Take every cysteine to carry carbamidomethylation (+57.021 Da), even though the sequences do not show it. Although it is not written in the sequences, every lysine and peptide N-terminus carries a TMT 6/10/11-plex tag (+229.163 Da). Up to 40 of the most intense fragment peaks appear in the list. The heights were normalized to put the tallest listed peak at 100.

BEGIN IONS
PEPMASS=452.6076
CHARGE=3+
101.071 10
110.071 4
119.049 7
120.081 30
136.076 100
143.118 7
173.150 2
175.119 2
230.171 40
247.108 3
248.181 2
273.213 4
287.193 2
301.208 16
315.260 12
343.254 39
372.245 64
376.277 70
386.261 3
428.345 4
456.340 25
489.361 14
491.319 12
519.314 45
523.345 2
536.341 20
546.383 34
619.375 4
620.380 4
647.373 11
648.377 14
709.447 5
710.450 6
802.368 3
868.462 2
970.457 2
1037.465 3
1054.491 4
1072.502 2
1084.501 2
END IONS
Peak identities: 376.277 is y1 | 489.361 is y2 | 546.383 is y3 | 709.447 is y4 | 301.208 is b1 | 372.245 is b2 | 519.314 is b3 | 647.373 is b4 | 273.213 is a1 | 491.319 is a3 | 619.375 is a4 | 101.071 is Imm-Q | 120.081 is Imm-F | 136.076 is Imm-Y | 230.171 is whole tag
Putative IDs: {"AAFQYGIK": "99%"}
Modified residues: only the fixed ones | Molecular formula: C59[13C]8H104N12[15N]2O15 | Monoisotopic mass: 1354.8015 Da | Share of listed intensity explained: 72% | Backbone bonds with an ion: 7 of 7 | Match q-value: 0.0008 | Source protein: Protein Red (IK, Q13123) | Protein's organism: Homo sapiens | Residues whose order the peaks leave open: none

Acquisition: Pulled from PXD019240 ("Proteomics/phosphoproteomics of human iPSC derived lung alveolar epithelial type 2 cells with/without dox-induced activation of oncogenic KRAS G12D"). Species of origin: Homo sapiens. Experimental condition: strain: iPSC line with NKX2-1 GFP and SFTPC tdTomato reporters; material: iPSC-derived alveolar epithelial type 2 cells; genotype: doxycycline-inducible KRAS G12D in AAVS1; extract: whole proteome; tmt mix: doxycycline vs vehicle. For digestion, trypsin was used. Measured on Q Exactive HF-X. Where isotope peaks gave a fragment's charge, it was converted to its singly charged m/z.